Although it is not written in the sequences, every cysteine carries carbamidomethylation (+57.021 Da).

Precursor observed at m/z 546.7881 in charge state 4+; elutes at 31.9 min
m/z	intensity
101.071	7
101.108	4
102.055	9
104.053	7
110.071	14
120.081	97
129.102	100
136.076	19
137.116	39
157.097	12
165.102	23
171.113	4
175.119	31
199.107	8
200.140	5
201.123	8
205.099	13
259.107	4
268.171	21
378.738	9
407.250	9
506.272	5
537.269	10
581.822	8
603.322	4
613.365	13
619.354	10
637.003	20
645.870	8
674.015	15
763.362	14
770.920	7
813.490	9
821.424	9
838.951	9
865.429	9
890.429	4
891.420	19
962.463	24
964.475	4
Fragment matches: Imm-Q at 101.071 | Imm-K at 101.108 | Imm-E at 102.055 | Imm-M at 104.053 | Imm-F at 120.081 | y(1) at 175.119 | b(2)-NH3 at 259.107 | y(6)++ at 378.738 | y(7)++ at 407.250 | y(10)++ at 581.822 | y(15)+++ at 603.322 | y(16)+++ at 637.003 | y(11)++ at 645.870 | b(13)++ at 763.362 | y(7) at 813.490 | y(14)++ at 838.951
Interpretation: FQTMEEKKAFMGPLKKDR (99%)
Modified residues: none
Formula: C97H158N26O27S2
Theoretical neutral mass: 2183.1231 Da
Mass error: +0.1 ppm
Backbone bonds with an ion: 9 of 17
From protein: Large ribosomal subunit protein uL3 (RPL3, P39023)
Protein positions: 379-396
Species: Homo sapiens

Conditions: Sample organism: Homo sapiens. The enzyme used for digestion was trypsin. The experiment used HCD for fragmentation.